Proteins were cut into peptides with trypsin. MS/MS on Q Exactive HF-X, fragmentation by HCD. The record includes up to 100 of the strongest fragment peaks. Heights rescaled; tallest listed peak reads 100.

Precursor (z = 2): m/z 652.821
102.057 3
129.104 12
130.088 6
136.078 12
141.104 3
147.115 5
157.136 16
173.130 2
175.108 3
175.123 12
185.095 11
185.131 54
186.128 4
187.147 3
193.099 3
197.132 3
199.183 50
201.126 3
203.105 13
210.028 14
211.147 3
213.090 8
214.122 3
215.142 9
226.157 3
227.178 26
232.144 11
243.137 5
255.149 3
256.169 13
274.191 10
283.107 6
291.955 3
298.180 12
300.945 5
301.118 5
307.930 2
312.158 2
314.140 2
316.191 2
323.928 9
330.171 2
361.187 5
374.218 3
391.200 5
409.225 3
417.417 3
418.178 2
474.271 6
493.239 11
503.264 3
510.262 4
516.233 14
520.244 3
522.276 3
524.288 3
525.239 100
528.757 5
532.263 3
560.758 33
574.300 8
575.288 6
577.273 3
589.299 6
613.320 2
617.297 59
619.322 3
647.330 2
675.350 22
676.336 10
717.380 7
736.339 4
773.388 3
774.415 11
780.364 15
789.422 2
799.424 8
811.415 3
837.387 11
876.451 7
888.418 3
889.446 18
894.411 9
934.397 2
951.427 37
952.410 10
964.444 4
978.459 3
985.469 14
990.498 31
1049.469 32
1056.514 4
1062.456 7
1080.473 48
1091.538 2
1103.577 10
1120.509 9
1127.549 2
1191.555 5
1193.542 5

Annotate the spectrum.
175.123 y1, 232.144 y2, 361.187 y3, 474.271 y4, 589.299 y5, 736.339 y6, 837.387 y7, 952.410 y8, 1049.469 y9, 525.239 y9^2+, 1120.509 y10, 560.758 y10^2+, 1191.555 y11, 185.131 b2, 256.169 b3, 773.388 y7-64, 888.418 y8-64, 934.397 y8-18, 985.469 y9-64, 493.239 y9-64^2+, 516.233 y9-18^2+, 1056.514 y10-64, 528.757 y10-64^2+, 1127.549 y11-64, 157.136 a2, 314.140 PDT internal, 102.057 immonium E

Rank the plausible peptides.
IAAPDTM(ox)DIEGR
ID confidence: 0.99
Lower-ranked matches: none in contention
Likely also present: TTITDVTAEQAR, 2+, precursor 653.35. Ions: 203.105 b2, 316.191 b3, 374.218 y3, 503.264 y4, 574.300 y5, 675.350 y6, 774.415 y7, 889.446 y8, 990.498 y9, 1103.577 y10